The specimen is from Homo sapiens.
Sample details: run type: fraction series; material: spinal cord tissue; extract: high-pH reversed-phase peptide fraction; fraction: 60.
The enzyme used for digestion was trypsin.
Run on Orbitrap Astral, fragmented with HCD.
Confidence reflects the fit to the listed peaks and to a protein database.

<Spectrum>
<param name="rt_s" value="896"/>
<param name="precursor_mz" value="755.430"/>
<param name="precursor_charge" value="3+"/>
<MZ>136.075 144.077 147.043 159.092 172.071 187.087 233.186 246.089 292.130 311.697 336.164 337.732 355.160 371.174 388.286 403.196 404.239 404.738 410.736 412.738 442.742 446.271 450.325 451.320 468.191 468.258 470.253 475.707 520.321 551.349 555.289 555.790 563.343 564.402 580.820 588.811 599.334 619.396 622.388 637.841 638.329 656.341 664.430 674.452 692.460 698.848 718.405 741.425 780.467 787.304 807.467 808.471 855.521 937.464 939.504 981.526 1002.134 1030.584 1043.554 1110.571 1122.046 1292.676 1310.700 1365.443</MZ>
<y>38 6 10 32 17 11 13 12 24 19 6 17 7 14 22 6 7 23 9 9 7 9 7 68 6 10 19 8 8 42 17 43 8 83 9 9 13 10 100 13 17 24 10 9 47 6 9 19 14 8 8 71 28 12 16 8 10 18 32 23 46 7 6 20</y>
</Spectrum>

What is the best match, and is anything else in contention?
[TMTpro]-FVAWMNGLSVYQIK[TMTpro] (0.99)

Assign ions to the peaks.
451.320 = y1, 564.402 = y2, 692.460 = y3, 855.521 = y4, 551.349 = b2, 622.388 = b3, 808.471 = b4, 939.504 = b5, 1110.571 = b7, 1310.700 = b9, 674.452 = y3-H2O, 1292.676 = b9-H2O, 780.467 = a4, 144.077 = int NG-CO, 172.071 = int NG, 246.089 = int MN, 292.130 = int YQ, 136.075 = Y immonium, 159.092 = W immonium

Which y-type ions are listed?
y1, y2, y3 and y4.